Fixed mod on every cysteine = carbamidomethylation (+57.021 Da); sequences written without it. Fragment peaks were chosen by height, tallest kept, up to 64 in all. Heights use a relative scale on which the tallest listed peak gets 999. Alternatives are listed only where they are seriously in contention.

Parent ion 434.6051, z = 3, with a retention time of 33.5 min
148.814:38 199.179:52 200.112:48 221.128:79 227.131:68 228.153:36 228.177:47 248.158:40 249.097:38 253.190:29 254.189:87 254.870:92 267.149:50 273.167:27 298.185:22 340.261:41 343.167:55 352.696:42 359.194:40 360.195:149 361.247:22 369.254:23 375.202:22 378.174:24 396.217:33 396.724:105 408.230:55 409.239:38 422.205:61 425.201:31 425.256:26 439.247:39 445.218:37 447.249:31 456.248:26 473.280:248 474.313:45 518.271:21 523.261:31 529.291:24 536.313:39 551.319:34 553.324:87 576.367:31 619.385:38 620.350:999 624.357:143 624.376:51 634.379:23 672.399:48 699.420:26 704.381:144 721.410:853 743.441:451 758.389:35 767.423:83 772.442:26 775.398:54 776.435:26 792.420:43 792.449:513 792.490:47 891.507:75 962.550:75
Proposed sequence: LILAVAPAQHLR
P(correct): 99%
PTMs: none; Calculated mass: 1300.7979 Da; Error: -3.4 ppm; Explained intensity: 37%; Residues whose order the peaks leave open: H10-R12
Fragment matches: 199.179 is a2, 340.261 is b3, 352.696 is y6-NH3^2, 396.724 is y7^2, 408.230 is y3-NH3, 425.256 is y3, 553.324 is y4, 624.357 is y5, 704.381 is y6-NH3, 721.410 is y6, 792.449 is y7, 891.507 is y8, 962.550 is y9

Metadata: The sample under study is from Caulobacter vibrioides NA1000. Conditions of this sample: strain: NA1000; medium: PYE. Digest: trypsin. Measurements were performed with timsTOF Pro as the instrument.